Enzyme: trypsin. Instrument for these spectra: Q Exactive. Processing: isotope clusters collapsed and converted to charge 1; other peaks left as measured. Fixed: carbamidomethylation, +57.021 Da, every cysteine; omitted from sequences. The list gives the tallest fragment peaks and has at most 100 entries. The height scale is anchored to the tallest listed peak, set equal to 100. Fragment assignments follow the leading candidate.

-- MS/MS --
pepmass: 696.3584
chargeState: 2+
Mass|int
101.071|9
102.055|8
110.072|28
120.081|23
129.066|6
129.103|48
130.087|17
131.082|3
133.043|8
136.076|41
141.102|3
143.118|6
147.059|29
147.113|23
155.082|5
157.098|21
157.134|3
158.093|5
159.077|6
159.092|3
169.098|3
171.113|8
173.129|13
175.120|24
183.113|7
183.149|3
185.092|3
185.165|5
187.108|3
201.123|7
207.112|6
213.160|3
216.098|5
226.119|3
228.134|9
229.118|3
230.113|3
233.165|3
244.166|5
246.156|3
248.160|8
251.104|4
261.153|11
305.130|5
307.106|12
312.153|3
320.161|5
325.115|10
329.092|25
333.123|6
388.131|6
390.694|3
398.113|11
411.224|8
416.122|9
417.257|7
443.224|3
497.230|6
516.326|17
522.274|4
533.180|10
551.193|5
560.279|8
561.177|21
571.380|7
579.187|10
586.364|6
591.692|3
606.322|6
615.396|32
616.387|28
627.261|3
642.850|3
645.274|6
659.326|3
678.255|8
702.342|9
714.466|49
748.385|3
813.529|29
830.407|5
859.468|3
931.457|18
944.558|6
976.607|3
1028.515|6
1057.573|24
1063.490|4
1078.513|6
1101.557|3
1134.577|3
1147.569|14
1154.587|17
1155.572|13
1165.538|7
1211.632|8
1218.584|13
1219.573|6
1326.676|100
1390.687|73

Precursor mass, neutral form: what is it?
1390.702 Da [(m/z − 1.00728) × 2].

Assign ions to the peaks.
147.113  y1 +K
417.257  y3 +NR
516.326  y4 +V
615.396  y5 +V
714.466  y6 +V
813.529  y7 +V
329.092  b3 +(-17.03)-QGC
416.122  b4 +S
579.187  b5 +Y
678.255  b6 +V
129.103  y1-H2O
130.087  y1-NH3
398.113  b4-H2O
561.177  b5-H2O
388.131  a4
551.193  a5
101.071  imm(Q)
133.043  imm(C(cam))
136.076  imm(Y)

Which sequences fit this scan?
(-17.03)-QGCSYVVVVNRK (very strong, 99%)

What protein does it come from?
C2 NT-type domain-containing protein (Tb08.28F14.160, Q57W90), residues 20 to 31.

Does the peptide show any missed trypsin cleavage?
1, on the C-terminal side of R11.

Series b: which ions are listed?
b3, b4, b5 and b6.